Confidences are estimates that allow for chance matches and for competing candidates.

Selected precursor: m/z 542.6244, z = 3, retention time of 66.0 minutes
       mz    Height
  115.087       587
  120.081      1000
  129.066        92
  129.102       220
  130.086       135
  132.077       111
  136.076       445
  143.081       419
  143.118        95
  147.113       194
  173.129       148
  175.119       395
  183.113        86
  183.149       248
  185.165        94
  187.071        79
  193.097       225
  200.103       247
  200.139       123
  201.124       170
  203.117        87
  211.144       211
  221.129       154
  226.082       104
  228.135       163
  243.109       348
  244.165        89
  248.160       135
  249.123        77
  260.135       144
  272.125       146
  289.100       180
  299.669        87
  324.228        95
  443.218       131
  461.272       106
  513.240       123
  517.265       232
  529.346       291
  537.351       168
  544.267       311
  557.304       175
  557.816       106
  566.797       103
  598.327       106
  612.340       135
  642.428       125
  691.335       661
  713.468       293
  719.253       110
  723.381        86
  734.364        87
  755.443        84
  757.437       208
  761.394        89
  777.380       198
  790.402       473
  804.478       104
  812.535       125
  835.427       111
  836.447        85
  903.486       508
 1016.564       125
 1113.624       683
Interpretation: AAGANQPILVFTMHR
Posterior probability: 99%
Formula: C72H116N22O19S | Share of listed intensity explained: 54% | Bonds covered: 10 of 14 | Source protein: Two component transcriptional regulator, LuxR family (Pden_1784, A1B2Y7) | Position in protein: 82-96 | Measured neutral mass: 1624.851 Da | Order taken from the database: A4-Q6, M13-H14
Matched peaks: 115.087 a2; 120.081 immonium F; 129.066 internal-AG; 143.081 b2; 175.119 y1; 183.149 internal-PI-CO; 200.103 b3; 211.144 internal-PI; 221.129 internal-FT-CO; 243.109 internal-NQ; 249.123 internal-FT; 324.228 internal-PIL; 443.218 y3; 513.240 b6; 544.267 y4; 612.340 y10-H2O++; 691.335 y5; 723.381 b8; 790.402 y6; 903.486 y7; 1016.564 y8; 1113.624 y9

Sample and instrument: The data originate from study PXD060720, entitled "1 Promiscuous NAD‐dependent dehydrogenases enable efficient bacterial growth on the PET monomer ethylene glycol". The sample under study is from Paracoccus denitrificans SD1. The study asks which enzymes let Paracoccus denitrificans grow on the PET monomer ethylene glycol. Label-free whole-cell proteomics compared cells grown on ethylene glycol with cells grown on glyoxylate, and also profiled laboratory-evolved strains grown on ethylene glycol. Experimental condition: material: cells. enzyme=trypsin. Instrument: Orbitrap Exploris 480 (fragmentation by HCD).